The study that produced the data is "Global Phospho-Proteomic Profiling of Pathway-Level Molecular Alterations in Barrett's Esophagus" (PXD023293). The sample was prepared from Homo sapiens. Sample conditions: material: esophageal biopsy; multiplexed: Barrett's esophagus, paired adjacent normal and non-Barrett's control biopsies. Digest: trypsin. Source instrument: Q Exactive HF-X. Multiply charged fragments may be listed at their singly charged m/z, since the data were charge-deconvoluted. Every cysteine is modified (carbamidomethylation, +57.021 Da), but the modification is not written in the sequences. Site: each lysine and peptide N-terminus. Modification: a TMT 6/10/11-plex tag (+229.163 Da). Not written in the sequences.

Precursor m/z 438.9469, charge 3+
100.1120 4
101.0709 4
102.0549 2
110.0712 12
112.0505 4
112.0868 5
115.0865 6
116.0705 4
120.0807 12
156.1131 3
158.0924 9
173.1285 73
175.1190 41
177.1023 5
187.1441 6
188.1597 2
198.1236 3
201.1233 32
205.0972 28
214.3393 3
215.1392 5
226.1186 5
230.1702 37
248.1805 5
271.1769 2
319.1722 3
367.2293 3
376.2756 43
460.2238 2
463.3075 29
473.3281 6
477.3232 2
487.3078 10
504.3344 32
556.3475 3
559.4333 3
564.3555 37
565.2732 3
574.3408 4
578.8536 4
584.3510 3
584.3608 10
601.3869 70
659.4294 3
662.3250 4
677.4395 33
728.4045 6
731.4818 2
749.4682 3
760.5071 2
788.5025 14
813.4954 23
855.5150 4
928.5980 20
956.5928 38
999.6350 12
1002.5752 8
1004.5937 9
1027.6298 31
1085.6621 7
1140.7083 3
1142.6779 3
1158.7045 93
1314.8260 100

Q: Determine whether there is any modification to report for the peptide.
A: No, none.

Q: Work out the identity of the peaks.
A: y1 at 175.1190 | y6 at 584.3510 | y8 at 728.4045 | b3 at 731.4818 | b4 at 788.5025 | b6 at 956.5928 | b7 at 1027.6298 | b8 at 1140.7083 | y1-NH3 at 158.0924 | y2-NH3 at 271.1769 | a1 at 559.4333 | a4 at 760.5071 | a6 at 928.5980 | a7 at 999.6350 | p at 1314.8260 | imm R-NH3 at 112.0868 | intact tag at 230.1702

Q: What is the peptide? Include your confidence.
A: KGSGPAALR (prob. 99%)

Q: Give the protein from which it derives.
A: Mannosyl-oligosaccharide 1,2-alpha-mannosidase IA (MAN1A1, P33908), residues 29 to 37.